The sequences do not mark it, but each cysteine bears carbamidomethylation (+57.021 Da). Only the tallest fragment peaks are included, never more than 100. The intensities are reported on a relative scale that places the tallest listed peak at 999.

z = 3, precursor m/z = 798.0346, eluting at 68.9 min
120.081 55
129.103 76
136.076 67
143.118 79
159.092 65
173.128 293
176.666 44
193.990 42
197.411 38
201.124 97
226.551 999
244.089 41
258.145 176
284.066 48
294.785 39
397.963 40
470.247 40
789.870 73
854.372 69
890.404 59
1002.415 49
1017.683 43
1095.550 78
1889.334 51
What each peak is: {"y(14)++": 854.372, "b(2)": 201.124, "b(3)": 258.145, "y(1)-H2O": 129.103, "y(17)-H2O++": 1002.415, "a(2)": 173.128, "imm Y": 136.076, "imm W": 159.092}
Plausible peptides:
1. SLGLQDAGYTHVNLDDCWAEK (confidence 0.60)
Measured neutral mass: 2391.082 Da

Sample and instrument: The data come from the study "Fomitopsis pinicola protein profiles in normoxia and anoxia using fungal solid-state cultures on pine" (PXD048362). Sample organism: Fomitopsis pinicola. Peptides were produced with trypsin as the protease. The instrument was Orbitrap Exploris 480.